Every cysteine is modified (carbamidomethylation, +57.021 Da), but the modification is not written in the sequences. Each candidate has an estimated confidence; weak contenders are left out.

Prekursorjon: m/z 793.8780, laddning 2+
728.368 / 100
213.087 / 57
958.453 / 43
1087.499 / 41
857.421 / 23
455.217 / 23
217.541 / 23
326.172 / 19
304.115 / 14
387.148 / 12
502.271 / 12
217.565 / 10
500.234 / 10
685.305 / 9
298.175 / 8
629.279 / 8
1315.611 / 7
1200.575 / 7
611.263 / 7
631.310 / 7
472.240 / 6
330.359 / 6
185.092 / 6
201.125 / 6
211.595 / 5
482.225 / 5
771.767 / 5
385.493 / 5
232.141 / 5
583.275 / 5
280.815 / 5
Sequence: SSPDIETEPEAGAAGR - high, 90%
Explained intensity: 77%
Cleavages seen: 9 of 15
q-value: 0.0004
Source protein: Artiodactyl-specific sub-telomeric protein (LOC508098, B3VNC2)
Protein's organism: Bos taurus
Observed mass: 1585.741 Da
Residues whose order the peaks leave open: S1-P3, A11-A14, G15-R16
Annotation:
232.141 → y2
502.271 → y6
631.310 → y7
728.368 → y8
857.421 → y9
958.453 → y10
1087.499 → y11
1200.575 → y12
1315.611 → y13
387.148 → b4
500.234 → b5
629.279 → b6
482.225 → b5-H2O
611.263 → b6-H2O
472.240 → a5
185.092 → int SP
213.087 → int PD
326.172 → int PDI
685.305 → int PDIETE

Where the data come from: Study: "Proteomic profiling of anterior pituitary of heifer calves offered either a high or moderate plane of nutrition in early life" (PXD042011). Sampled organism(s): Bos taurus. Experimental condition: material: anterior pituitary; time: 21 weeks of age. Digestion of the proteins employed trypsin. Acquisition details: instrument Q Exactive HF, fragmentation HCD.